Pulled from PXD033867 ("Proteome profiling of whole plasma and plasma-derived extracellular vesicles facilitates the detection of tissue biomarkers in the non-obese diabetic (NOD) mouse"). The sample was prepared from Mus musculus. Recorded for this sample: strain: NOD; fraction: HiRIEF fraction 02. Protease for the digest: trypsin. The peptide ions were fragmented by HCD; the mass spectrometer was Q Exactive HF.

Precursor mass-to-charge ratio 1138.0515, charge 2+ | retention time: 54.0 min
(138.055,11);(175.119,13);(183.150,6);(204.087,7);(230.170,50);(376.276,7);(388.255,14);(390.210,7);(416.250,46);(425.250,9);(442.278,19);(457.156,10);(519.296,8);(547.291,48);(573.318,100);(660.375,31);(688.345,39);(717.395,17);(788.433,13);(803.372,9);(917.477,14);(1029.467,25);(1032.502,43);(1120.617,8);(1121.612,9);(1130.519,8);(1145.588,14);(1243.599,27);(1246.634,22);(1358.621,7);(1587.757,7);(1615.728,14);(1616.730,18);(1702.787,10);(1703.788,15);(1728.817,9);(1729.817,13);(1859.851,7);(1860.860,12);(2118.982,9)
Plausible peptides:
1. (+229.16)-WMLGAEDLTPEDDMPIGR - near certain
Chemical formula: C96[13C]4H156N23[15N]O32S2 | Precursor error: +0.9 ppm | Matched intensity: 92% | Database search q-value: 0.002 | From protein: Receptor-type tyrosine-protein phosphatase delta (Ptprd, Q64487) | Location: 269-286 | Taxon: Mus musculus | Measured neutral mass: 2274.088 Da | Order not fixed by the main ion series: P10-E11, P15-G17
Labelled peaks: 175.119 y1; 442.278 y4; 573.318 y5; 688.345 y6; 803.372 y7; 1029.467 y9; 1130.519 y10; 1243.599 y11; 1358.621 y12; 1615.728 y15; 1728.817 y16; 1859.851 y17; 416.250 b1; 547.291 b2; 660.375 b3; 717.395 b4; 788.433 b5; 917.477 b6; 1032.502 b7; 1145.588 b8; 1246.634 b9; 1587.757 b12; 1702.787 b13; 425.250 y4-NH3; 388.255 a1; 519.296 a2; 457.156 internal-PEDD; 230.170 intact tag; 1616.730 y15 iso1; 1703.788 b13 iso1; 1729.817 y16 iso1; 1860.860 y17 iso1